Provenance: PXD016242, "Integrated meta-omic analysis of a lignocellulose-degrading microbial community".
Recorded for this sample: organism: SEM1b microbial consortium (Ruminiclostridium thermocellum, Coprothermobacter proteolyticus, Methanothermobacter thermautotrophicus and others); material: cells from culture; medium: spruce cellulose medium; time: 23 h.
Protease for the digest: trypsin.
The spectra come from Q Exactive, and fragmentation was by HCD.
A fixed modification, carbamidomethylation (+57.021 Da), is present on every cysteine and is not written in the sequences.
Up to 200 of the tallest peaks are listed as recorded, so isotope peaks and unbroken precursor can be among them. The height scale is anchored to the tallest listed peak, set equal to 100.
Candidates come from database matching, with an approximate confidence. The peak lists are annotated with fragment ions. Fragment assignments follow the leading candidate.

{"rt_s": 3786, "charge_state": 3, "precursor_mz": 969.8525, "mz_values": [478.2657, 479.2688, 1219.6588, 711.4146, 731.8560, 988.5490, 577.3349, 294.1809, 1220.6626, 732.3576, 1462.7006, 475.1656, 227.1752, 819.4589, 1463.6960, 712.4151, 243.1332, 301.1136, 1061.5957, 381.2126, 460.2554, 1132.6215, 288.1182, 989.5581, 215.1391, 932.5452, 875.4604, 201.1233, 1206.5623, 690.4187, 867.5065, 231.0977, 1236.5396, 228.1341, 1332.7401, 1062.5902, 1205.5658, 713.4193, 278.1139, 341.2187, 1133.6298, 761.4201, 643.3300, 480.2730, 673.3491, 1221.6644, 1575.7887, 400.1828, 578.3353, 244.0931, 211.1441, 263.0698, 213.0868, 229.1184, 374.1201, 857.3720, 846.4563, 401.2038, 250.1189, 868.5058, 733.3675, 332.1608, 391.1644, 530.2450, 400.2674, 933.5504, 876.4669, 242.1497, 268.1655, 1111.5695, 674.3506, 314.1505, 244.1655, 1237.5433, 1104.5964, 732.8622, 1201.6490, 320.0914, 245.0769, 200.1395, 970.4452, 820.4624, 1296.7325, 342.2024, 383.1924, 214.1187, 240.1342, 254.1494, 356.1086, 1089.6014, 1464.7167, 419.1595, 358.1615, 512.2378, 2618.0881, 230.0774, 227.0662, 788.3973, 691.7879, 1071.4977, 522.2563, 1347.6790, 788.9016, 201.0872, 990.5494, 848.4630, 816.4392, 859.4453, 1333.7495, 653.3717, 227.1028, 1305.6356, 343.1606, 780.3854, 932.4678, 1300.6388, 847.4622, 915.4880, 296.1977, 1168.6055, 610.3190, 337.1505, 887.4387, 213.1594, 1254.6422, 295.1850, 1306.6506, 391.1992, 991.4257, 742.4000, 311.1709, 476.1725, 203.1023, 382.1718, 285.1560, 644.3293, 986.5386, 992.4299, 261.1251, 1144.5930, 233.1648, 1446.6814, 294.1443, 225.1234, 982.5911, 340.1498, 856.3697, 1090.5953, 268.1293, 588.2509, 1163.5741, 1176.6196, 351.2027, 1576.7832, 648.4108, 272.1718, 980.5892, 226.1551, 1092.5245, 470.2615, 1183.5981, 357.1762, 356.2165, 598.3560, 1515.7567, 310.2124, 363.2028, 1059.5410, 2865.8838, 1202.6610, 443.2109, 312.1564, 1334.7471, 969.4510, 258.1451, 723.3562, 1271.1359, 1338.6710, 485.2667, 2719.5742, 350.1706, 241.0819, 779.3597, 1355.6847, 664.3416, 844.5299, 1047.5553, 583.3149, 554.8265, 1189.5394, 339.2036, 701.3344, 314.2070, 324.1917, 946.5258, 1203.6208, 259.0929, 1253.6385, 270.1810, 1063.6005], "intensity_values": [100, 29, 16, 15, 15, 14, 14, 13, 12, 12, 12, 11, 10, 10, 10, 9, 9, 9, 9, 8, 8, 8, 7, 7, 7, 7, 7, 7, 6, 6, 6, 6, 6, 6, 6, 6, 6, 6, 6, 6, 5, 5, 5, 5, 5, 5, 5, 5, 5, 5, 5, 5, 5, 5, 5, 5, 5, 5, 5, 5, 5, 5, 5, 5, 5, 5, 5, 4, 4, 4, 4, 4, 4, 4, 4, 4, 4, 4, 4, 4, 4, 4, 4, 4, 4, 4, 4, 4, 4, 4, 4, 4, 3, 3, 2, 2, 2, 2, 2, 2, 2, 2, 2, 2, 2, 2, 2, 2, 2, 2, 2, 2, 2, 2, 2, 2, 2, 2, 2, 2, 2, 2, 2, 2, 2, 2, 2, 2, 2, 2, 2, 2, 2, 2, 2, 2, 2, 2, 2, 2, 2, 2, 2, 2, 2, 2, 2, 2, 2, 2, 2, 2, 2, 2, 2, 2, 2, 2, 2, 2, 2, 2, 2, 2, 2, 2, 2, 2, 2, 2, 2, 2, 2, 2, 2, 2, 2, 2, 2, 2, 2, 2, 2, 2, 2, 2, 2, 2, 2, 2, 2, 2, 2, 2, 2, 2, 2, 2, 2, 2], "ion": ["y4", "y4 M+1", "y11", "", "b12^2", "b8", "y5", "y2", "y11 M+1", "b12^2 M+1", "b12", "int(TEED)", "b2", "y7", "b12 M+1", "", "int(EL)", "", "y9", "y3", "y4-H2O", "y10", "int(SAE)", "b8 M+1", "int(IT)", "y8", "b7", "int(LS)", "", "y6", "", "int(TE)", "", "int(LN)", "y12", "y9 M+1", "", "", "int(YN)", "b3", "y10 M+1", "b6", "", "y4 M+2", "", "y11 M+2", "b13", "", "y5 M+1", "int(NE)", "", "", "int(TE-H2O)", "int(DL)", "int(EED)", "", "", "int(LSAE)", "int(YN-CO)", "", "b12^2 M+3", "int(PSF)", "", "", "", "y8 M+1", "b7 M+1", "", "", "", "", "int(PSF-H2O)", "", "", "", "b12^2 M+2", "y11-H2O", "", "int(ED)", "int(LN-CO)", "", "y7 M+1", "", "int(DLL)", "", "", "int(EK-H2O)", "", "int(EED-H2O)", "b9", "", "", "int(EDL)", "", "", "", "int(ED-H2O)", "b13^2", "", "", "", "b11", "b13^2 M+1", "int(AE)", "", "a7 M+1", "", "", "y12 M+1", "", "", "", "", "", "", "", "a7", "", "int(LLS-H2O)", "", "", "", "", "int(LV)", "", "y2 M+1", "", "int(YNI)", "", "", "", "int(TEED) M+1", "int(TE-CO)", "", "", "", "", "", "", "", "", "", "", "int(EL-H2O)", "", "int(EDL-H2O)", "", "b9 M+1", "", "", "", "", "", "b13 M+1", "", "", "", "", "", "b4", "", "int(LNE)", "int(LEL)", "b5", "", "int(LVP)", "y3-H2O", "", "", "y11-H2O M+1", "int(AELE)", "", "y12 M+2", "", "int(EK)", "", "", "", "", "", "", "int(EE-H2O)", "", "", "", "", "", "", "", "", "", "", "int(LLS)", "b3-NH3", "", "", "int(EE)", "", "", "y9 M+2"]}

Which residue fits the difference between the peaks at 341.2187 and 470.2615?
The gap comes to 129.0428. The residue that fits is glutamate (E), residue mass 129.0426.

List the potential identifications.
LLNEKYNITEEDLLSAELELVPSFK - 99%

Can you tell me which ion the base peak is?
The ion observed at m/z 478.2657 is y4. It represents the last 4 residues (PSFK), charge 1+.

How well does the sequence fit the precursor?
We calculate m/z 969.8461, so the error is +6.6 ppm.

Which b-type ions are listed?
b2, b3, b4, b5, b6, b7, b8, b9, b11, b12 and b13.

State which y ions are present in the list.
y2, y3, y4, y5, y6, y7, y8, y9, y10, y11 and y12.